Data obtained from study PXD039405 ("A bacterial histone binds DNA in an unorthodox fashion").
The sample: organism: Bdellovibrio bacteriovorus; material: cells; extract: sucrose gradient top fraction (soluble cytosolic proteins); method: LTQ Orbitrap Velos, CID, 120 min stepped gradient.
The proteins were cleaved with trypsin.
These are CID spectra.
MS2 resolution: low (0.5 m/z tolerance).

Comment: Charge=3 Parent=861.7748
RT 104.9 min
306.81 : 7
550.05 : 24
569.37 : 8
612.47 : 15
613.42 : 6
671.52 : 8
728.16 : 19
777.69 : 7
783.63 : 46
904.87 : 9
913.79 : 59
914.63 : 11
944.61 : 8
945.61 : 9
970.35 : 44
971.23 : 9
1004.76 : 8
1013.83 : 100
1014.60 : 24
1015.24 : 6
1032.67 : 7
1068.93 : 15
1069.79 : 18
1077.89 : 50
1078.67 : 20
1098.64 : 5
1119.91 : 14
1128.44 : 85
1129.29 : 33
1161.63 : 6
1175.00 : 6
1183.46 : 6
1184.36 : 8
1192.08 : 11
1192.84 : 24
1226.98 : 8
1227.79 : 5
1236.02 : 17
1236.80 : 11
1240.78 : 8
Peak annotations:
mz,ion
306.81,y5²⁺
550.05,y11²⁺
612.47,y5
613.42,y5 isotope
671.52,y13²⁺
728.16,y14²⁺
783.63,y15-H2O²⁺
913.79,y17²⁺
970.35,y18²⁺
1004.76,y19-H2O²⁺
1013.83,y19²⁺
1068.93,y20-H2O²⁺ or y20-NH3²⁺
1077.89,y20²⁺
1098.64,y11
1128.44,y21²⁺
1192.08,y22²⁺
1236.02,y23²⁺
Leading candidate: ISQTQSLEIELQDGEGGADARPLR
Probability: 0.90
PTMs: none; Chemical formula: C107H179N33O41; Calculated monoisotopic mass: 2582.2936 Da; Mass error: +3.5 ppm; Explained intensity: 66%; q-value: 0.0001; Stretches of unproven order: E8-E10, Q12-D13, G14-D19, A20-R24